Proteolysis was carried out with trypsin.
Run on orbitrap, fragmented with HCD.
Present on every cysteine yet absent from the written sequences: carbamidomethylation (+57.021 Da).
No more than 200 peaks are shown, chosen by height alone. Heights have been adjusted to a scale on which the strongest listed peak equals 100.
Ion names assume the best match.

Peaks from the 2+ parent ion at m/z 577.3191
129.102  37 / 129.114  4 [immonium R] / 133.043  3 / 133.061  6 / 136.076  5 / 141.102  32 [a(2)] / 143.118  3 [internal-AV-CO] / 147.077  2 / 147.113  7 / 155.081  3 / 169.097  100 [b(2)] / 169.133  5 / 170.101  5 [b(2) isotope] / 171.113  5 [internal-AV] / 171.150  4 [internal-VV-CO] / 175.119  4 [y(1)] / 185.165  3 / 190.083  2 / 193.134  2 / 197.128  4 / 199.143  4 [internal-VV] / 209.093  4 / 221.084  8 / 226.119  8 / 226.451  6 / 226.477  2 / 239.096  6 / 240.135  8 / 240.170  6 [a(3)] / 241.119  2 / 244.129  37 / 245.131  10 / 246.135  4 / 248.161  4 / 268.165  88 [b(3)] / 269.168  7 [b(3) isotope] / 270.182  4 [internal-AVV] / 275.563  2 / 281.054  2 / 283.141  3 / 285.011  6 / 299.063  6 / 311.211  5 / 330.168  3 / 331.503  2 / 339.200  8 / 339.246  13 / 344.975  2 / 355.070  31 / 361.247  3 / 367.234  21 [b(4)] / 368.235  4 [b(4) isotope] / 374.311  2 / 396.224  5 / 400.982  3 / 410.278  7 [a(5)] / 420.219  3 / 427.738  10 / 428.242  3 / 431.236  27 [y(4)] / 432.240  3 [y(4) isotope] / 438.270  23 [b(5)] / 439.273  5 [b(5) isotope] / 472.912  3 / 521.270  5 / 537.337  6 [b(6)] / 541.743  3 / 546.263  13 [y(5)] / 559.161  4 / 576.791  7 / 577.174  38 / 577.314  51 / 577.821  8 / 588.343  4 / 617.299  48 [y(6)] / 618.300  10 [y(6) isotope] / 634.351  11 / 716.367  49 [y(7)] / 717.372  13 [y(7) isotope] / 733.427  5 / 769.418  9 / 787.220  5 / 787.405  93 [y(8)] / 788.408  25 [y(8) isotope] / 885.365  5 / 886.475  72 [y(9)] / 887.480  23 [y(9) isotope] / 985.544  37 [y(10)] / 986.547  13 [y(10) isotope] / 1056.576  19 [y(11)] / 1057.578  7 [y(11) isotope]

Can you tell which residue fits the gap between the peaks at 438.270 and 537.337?
A residue mass of 99.068, that of valine (V), matches the observed gap of 99.067.

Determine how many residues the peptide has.
Peptide length = 12 residues.

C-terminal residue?
R (arginine).

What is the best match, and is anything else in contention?
PAVVAVADGQAR, very strong

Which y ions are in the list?
y1, y4, y5, y6, y7, y8, y9, y10 and y11.

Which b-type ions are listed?
b2, b3, b4, b5 and b6.

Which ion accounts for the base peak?
m/z 169.097 is assigned as b(2), that is, the first 2 residues (PA), charge 1+.